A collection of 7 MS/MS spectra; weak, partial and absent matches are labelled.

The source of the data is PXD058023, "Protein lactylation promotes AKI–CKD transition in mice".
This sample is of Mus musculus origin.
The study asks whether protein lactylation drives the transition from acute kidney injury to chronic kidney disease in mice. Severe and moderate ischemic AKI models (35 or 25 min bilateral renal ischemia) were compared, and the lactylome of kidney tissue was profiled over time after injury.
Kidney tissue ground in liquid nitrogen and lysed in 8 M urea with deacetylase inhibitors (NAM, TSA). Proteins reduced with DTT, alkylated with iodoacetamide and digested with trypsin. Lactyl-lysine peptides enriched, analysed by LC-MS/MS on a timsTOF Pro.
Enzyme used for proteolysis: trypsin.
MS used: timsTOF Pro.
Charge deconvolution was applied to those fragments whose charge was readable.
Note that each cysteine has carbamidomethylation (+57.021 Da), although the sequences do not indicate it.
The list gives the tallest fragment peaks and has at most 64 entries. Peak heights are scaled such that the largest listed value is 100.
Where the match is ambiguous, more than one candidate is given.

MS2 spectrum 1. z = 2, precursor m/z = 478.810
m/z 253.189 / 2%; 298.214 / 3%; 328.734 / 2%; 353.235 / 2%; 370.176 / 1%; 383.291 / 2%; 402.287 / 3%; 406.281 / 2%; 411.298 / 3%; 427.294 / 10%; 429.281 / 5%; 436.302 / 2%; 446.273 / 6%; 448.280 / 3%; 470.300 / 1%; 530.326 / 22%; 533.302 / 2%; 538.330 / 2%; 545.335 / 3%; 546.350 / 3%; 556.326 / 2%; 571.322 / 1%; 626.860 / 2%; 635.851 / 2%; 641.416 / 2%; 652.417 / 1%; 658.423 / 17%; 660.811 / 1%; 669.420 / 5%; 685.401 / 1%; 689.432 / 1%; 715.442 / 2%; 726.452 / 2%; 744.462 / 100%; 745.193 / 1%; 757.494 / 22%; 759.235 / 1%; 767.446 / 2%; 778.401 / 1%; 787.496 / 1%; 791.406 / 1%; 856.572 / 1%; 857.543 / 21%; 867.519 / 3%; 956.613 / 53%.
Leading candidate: VLK[hydroxyisobutyryl]EILR
Conf.: low, 45%
Also possible: VLK[hydroxyisobutyryl]ELLR (low, 45%)
The sequence fits with Ile and with Leu.
Observed mass: 955.605 Da
Annotated peaks (best match):
744.462 y5
956.613 precursor
530.326 y4
857.543 y6
427.294 b3
429.281 y6 2+
669.420 b5
538.330 b4-H2O
726.452 y5-H2O
556.326 b4
470.300 precursor-NH3 2+

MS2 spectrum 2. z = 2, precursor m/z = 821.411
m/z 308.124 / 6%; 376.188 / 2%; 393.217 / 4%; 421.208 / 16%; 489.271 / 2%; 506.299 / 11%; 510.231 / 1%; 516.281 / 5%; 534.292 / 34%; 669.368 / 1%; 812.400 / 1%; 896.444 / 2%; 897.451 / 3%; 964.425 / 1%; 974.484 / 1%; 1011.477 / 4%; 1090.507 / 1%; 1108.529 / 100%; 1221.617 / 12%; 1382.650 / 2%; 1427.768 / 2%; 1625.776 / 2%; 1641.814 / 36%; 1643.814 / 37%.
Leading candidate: SGYLLPDTK[hydroxyisobutyryl]AYGDR
Conf.: low, 40%
Also possible: another sequence or form (low, 60%)
Observed mass: 1640.807 Da
Annotated peaks:
1108.529 y9
1641.814 precursor
534.292 b5
421.208 b4
1221.617 y10
506.299 a5
308.124 b3
516.281 b5-H2O
1011.477 y8
393.217 a4
896.444 y7
812.400 precursor-H2O 2+
510.231 y4
1090.507 y9-H2O

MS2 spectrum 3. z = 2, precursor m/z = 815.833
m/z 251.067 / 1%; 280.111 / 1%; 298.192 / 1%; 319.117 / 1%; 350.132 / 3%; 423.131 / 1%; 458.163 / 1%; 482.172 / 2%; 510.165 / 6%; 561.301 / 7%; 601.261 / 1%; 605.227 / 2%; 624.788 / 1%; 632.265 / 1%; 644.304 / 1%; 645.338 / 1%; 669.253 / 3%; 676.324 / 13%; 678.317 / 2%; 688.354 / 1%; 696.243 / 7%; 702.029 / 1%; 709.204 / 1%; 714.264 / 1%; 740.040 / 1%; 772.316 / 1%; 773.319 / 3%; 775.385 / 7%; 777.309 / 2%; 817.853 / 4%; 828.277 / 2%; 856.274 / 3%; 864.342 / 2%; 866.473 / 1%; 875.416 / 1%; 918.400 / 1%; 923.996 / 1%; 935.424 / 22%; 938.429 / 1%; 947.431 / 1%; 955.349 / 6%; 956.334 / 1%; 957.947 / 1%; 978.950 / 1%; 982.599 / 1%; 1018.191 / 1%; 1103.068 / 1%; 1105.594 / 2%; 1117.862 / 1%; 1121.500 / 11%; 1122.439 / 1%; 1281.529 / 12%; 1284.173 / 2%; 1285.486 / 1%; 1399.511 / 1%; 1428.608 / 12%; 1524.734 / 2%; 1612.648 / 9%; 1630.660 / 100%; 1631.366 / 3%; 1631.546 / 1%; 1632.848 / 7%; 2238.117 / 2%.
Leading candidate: SDFCWCVDK[hydroxyisobutyryl]DGR
Conf.: fairly high, 90%
Also possible: none found
Matched intensity: 74% | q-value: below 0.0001 | Observed mass: 1629.651 Da | Residues whose order the peaks leave open: K9-D10, G11-R12
Annotated peaks:
1630.660 precursor
935.424 y7
676.324 y5
1281.529 y9
1428.608 y10
1121.500 y8
561.301 y4
775.385 y6
696.243 b5
510.165 b4
955.349 b7
350.132 b3
856.274 b6
482.172 a4
828.277 a6
772.316 y11 2+
918.400 y7-NH3
423.131 int(DFC)
632.265 y9-H2O 2+
1399.511 b10

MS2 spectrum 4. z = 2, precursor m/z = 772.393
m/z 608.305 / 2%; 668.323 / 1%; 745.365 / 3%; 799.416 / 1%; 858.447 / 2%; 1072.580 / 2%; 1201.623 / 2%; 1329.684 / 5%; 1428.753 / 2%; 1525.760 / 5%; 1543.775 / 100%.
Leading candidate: DVGAETLLHSCK[hydroxyisobutyryl]K
Conf.: fairly high, 85%
Also possible: another sequence or form (very low, 15%)
Matched intensity: 96% | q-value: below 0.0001 | Protein's organism: Mus musculus | Observed mass: 1542.771 Da | Residues whose order the peaks leave open: G3-A4, T6-L7, S10-K13
Annotated peaks:
1543.775 precursor
1329.684 y11
745.365 y5
858.447 y6
1201.623 y9
608.305 y4
1428.753 y12
1072.580 y8
668.323 b7-H2O
799.416 b8

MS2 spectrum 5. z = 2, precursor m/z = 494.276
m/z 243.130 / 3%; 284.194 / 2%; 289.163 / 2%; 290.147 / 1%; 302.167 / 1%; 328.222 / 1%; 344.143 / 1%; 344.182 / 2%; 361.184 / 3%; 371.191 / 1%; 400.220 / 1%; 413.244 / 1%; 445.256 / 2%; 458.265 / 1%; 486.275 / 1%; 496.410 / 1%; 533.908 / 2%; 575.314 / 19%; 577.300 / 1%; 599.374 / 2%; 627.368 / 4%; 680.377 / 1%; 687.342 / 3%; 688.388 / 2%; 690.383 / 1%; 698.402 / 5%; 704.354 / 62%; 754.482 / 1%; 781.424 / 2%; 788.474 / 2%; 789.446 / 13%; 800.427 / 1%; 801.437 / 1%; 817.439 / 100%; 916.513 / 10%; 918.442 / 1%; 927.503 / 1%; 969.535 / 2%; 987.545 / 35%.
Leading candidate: AVIEK[hydroxyisobutyryl]ADR
Conf.: fairly high, 90%
Also possible: none found
Matched intensity: 85% | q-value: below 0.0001 | Protein's organism: Mus musculus | Observed mass: 986.537 Da | Residues whose order the peaks leave open: D7-R8
Annotated peaks:
817.439 y6
704.354 y5
987.545 precursor
575.314 y4
916.513 y7
698.402 b6
627.368 b5
687.342 y5-NH3
361.184 y3
284.194 b3
599.374 a5
344.182 int(EK[hydroxyisobutyryl])
290.147 y2
400.220 y6-H2O 2+
801.437 y6-NH3 isotope
800.427 y6-NH3
413.244 b4

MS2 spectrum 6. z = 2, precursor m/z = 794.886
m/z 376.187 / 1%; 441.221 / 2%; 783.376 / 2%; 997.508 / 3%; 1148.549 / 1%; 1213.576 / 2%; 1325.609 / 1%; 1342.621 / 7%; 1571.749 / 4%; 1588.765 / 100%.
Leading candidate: FVEDTK[hydroxyisobutyryl]NEVHER
Conf.: low, 40%
Also possible: another sequence or form (low, 60%)
Observed mass: 1587.757 Da
Annotated peaks:
1588.765 precursor
1342.621 y10
997.508 y7
783.376 y6
1213.576 y9
441.221 y3
1325.609 y10-NH3
1148.549 b9
376.187 b3

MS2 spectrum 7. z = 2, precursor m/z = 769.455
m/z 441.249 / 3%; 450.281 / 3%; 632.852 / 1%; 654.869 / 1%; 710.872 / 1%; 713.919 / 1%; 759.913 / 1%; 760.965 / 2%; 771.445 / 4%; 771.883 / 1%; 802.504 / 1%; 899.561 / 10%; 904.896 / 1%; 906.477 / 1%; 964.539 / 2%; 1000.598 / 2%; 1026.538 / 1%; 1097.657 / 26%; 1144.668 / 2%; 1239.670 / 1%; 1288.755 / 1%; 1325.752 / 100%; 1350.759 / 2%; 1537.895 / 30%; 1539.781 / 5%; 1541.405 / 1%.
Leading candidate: LVPMPTPGLTLGK[hydroxyisobutyryl]K
Conf.: very low, 30%
Also possible: LVPMPTPGLTLGKK[hydroxyisobutyryl] (very low, 10%); another sequence or form (low, 60%)
Positional isomers that this scan does not fully resolve.
Observed mass: 1536.895 Da
Annotated peaks (best match):
1325.752 y12
1537.895 precursor
1097.657 y10
899.561 y8
450.281 y8 2+
441.249 b4
1000.598 y9
654.869 y12-NH3 2+
802.504 y7